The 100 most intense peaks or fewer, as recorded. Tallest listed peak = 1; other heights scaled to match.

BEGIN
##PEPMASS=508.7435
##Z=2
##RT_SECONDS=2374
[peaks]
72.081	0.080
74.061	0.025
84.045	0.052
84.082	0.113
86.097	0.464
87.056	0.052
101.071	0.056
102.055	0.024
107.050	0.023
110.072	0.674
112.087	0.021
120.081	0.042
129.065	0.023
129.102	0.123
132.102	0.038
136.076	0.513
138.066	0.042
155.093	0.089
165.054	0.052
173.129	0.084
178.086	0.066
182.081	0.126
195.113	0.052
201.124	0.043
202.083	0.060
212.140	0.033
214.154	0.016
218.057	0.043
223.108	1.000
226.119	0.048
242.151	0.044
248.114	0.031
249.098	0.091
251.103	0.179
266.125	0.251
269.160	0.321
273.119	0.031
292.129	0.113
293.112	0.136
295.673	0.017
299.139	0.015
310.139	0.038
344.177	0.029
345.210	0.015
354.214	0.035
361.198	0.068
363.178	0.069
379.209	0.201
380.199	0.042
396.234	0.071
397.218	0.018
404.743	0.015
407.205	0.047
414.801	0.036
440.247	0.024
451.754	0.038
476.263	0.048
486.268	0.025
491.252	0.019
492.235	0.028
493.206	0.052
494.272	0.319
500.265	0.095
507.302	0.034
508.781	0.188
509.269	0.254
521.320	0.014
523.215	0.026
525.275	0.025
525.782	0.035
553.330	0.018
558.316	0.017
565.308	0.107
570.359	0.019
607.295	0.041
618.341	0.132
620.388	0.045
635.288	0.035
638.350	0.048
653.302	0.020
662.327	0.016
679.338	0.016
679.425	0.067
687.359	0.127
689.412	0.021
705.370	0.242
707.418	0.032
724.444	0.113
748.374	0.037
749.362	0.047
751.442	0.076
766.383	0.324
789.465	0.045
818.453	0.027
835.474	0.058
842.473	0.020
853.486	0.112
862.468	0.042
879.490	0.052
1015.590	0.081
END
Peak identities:
y1 +I 132.102
y2 +H 269.160
y3 +Q 397.218
y4 +P 494.272
y5 +A 565.308
y7 +SN 766.383
b2 +SY 251.103
b5 +SNA 523.215
y4-18 476.263
y6-17 662.327
y7-18 748.374
y7-17 749.362
a2 223.108
a3 310.139
internal-SN 202.083
internal-PQ 226.119
internal-SNA 273.119
internal-PQH 363.178
immonium Q-17 84.045
immonium L/I 86.097
immonium N 87.056
immonium Q 101.071
immonium H 110.072
immonium Y 136.076
Best hit: SYSNAPQHI
Match confidence: 0.99
Formula: C44H65N13O15 | Precursor mass error: +0.1 ppm | Bonds covered: 6 of 8 | Order not fixed by the main ion series: S1-Y2, S3-N4
Probably mixed in: HQIKSLQY, charge 2, m/z 508.78; its peaks: y1 182.081, b2 266.125, b3 379.209, b4 507.302, y5 638.350, b6 707.418, b7 835.474, y7 879.490

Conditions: The sample analysed here came from Homo sapiens. Experimental condition: extract: MHC class I immunoprecipitated peptides. No enzymatic digestion preceded the measurement of these peptides. MS used: orbitrap.